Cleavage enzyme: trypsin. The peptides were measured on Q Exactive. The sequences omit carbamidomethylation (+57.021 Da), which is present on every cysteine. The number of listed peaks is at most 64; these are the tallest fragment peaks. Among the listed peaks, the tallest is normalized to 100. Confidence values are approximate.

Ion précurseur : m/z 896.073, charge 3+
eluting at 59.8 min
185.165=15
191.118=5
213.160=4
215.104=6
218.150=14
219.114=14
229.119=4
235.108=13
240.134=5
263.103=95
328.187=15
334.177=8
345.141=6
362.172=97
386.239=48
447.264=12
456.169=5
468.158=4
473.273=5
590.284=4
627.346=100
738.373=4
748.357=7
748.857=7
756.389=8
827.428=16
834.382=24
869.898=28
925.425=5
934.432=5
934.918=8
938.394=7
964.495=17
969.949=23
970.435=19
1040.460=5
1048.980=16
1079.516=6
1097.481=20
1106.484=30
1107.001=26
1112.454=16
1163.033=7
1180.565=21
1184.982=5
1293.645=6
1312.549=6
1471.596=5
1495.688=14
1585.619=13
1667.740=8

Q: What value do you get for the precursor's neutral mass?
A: Taking the proton mass 1.00728 off the m/z and then multiplying by 3 gives 2685.197 Da.

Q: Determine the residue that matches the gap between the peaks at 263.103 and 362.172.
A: They sit 99.069 apart, and that matches valine (V) (residue mass 99.068).

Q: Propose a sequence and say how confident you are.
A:
* FDVIDGTAEAGDSDITDHAEPGSPAAK: 99%

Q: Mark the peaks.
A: int(VI-CO) 185.165; int(VI) 213.160; int(DV) 215.104; y2 218.150; int(ID) 229.119; a2 235.108; int(PAA) 240.134; b2 263.103; int(DVI) 328.187; a3 334.177; int(DGTA) 345.141; b3 362.172; y4 386.239; y5 473.273; b5 590.284; y7 627.346; y8-H2O 738.373; b7 748.357; y8 756.389; y9 827.428; y17++ 834.382; y18++ 869.898; y19-H2O++ 925.425; y19++ 934.432; y10 964.495; y20++ 969.949; y22-NH3++ 1040.460; y22++ 1048.980; y11 1079.516; y23-H2O++ 1097.481; y23++ 1106.484; y24++ 1163.033; y12 1180.565; y13 1293.645; y15 1495.688; y17 1667.740

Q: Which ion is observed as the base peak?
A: The ion y7 accounts for m/z 627.346: the last 7 residues (PGSPAAK), charge 1+.

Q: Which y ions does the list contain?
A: y2, y4, y5, y7, y8, y9, y10, y11, y12, y13, y15, y17, y18, y19, y20, y22, y23 and y24.

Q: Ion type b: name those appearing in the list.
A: b2, b3, b5 and b7.